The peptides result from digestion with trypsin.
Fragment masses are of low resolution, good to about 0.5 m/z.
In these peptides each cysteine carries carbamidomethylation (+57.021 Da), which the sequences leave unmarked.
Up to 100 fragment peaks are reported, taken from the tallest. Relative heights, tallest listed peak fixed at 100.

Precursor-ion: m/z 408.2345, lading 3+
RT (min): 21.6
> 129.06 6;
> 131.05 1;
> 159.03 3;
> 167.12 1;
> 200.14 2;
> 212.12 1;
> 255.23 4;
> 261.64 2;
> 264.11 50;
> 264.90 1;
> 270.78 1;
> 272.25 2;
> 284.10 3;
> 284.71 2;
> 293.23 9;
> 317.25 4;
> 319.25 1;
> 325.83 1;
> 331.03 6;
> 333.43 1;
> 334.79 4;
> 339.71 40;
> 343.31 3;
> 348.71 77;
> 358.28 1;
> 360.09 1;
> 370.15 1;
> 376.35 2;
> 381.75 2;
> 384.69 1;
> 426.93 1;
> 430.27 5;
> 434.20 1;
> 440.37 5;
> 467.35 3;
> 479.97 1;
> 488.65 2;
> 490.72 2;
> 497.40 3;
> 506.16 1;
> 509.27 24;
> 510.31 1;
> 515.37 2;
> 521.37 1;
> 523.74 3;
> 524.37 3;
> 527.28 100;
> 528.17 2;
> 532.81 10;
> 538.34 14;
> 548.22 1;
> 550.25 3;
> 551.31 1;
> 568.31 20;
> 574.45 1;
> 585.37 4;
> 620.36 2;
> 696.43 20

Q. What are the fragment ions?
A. 343.31 y3+, 430.27 y4+, 527.28 y5+, 264.11 y5++, 497.40 y9++, 532.81 y10++, 159.03 b2+, 568.31 b6+, 284.71 b6++, 696.43 b7+, 348.71 b7++, 509.27 y5-H2O+, 339.71 b7-H2O++, 467.35 b10-H2O++, 510.31 y5-H2O+ 13C, 528.17 y5+ 13C

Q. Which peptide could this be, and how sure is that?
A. GTAKPLQPSAPR, probability 99%

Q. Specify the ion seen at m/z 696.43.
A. Peak m/z 696.43 -> b7+: the first 7 residues (GTAKPLQ), charge 1+.

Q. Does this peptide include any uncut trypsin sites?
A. No site was missed.

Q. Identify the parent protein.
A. Major vault protein (Mvp, Q62667, Rattus norvegicus), residues 441 to 452.

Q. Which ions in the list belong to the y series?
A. y3, y4, y5, y9 and y10.